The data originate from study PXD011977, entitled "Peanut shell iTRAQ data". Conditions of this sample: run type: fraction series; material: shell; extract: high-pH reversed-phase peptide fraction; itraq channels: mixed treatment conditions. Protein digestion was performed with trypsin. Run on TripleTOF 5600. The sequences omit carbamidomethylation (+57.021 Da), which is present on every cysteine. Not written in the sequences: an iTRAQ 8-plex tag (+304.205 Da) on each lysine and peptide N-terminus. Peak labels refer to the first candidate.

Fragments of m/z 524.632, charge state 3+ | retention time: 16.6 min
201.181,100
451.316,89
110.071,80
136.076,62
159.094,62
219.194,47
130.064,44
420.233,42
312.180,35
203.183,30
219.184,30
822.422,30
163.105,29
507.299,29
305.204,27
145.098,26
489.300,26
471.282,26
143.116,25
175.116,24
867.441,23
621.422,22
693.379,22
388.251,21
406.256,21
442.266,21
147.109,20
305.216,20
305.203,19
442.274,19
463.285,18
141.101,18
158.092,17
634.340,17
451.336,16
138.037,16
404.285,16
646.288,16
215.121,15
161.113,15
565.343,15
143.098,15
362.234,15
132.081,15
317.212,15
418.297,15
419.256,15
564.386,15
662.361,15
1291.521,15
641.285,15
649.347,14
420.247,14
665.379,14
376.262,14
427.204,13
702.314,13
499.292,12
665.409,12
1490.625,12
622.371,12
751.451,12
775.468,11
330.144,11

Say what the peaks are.
  451.316 y1+
  159.094 immonium W
  822.422 b4+
  507.299 b2+
  489.300 b2-H2O+
  621.422 y3+
  693.379 b3+
  406.256 b1+
  564.386 y2+
  665.379 a3+

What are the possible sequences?
1. TTWEEGLK, probability 0.98

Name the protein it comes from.
UDP-glucose 4,6-dehydratase (Ahy_A07g037085, A0A445CHU1), residues 318 to 325; it is shared, with other genes numbering 3.